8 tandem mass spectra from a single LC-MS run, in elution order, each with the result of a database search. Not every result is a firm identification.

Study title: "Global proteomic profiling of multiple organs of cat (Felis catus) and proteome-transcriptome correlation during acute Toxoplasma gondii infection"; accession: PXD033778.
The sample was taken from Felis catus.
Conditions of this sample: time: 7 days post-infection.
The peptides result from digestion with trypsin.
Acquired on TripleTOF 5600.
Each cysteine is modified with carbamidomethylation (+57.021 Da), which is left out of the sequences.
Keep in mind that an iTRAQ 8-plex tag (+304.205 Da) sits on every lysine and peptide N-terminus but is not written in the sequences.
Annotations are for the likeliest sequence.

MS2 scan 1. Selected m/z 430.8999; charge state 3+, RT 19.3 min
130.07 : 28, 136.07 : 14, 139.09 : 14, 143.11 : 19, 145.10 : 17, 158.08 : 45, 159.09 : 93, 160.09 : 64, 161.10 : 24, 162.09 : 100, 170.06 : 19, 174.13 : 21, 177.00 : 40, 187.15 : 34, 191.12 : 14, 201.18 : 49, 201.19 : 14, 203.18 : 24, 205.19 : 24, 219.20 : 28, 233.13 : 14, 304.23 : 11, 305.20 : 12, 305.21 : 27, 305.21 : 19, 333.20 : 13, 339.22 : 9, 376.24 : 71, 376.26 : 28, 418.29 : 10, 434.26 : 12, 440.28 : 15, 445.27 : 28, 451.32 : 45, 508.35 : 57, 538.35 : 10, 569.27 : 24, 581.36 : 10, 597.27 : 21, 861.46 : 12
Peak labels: nothing assigned
Rank 1: not identified

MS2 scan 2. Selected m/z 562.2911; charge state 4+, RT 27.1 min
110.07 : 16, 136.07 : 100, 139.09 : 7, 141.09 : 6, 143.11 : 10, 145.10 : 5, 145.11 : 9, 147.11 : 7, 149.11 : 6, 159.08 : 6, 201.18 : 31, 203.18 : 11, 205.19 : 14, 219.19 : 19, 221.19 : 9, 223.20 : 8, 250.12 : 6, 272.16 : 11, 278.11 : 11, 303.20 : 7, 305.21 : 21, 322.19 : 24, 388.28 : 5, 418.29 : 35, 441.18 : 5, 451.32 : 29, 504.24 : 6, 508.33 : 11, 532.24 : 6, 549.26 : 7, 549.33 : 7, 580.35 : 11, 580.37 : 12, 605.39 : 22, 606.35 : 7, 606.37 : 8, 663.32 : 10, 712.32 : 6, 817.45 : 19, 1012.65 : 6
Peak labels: nothing assigned
Rank 1: unassigned

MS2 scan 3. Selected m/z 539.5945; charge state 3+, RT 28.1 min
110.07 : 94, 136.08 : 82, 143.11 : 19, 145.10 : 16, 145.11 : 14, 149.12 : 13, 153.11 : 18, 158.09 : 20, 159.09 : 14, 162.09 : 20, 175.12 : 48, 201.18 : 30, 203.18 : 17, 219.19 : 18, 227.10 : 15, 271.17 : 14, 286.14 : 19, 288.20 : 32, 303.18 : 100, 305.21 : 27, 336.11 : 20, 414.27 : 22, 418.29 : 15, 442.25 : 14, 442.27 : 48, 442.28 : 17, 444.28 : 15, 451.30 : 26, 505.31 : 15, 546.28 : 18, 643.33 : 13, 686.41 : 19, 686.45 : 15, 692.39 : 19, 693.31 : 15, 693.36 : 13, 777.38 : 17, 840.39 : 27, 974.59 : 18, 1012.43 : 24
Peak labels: y1 = 175.12, y2 = 303.18, y6 = 840.39, y8 = 1012.43, b1 = 442.27, b4 = 777.38, y1-17 = 158.09, a1 = 414.27, H immonium = 110.07, Y immonium = 136.08, cleaved tag = 305.21
Rank 1: HYGDFFQDQR
Confidence: 70%
Competing matches: n/a

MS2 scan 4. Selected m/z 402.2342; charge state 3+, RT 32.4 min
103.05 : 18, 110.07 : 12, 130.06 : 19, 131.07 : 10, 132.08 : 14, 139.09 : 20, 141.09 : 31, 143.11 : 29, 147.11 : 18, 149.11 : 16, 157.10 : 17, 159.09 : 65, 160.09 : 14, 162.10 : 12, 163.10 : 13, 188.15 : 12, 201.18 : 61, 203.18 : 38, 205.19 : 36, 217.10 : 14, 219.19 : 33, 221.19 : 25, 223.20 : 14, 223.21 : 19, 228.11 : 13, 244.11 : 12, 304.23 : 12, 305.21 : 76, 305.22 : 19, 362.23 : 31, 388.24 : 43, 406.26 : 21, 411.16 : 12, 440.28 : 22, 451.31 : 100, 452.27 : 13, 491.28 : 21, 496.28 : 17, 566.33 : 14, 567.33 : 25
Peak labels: nothing assigned
Rank 1: unknown

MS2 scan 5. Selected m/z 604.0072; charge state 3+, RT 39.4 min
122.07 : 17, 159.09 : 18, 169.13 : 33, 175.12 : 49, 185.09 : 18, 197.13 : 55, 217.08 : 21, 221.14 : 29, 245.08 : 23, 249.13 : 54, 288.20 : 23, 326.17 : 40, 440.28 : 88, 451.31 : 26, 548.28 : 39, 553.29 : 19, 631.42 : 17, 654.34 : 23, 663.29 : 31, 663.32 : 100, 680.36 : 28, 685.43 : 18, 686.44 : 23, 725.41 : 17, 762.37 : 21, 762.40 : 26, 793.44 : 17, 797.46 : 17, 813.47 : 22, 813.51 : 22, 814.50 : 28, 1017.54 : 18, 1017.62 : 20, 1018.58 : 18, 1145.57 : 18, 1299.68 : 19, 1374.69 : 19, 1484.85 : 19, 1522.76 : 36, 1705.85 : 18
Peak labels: y1 = 451.31, y10^2 = 654.34, b7 = 1017.54
Rank 1: VVEGDVNEGGVK
Confidence: 35%
Competing matches: n/a

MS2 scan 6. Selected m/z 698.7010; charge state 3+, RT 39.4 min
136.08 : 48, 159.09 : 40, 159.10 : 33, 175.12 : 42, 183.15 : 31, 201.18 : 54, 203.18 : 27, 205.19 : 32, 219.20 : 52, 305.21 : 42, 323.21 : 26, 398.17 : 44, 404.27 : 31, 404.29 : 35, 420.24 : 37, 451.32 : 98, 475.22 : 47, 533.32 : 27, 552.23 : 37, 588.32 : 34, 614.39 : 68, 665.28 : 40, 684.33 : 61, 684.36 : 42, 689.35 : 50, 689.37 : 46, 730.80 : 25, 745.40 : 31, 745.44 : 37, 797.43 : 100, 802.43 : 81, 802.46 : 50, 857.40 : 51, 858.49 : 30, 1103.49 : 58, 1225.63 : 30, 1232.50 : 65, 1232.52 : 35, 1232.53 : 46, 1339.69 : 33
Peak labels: nothing assigned
Rank 1: unassigned

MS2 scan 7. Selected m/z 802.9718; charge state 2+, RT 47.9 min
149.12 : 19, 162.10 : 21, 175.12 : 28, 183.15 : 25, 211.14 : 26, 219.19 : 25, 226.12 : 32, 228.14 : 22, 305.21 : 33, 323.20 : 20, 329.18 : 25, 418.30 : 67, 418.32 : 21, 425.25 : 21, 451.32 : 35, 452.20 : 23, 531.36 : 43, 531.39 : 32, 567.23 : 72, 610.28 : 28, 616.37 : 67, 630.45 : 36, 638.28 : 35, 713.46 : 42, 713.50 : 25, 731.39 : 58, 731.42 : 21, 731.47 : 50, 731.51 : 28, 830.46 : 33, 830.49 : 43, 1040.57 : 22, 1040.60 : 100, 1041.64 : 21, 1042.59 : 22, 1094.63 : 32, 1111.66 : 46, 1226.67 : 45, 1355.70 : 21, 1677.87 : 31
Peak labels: nothing assigned
Rank 1: unknown

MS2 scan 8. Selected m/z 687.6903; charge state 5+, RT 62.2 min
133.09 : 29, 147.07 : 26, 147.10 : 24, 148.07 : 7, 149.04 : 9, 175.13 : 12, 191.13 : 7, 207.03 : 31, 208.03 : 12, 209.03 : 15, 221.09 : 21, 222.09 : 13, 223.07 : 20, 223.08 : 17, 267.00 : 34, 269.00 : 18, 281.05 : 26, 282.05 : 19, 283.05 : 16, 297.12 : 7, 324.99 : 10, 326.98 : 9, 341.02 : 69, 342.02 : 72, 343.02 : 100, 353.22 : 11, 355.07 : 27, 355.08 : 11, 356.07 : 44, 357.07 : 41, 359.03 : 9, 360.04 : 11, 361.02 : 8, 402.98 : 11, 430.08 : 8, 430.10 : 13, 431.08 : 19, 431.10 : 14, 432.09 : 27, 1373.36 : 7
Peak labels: nothing assigned
Rank 1: no peptide assigned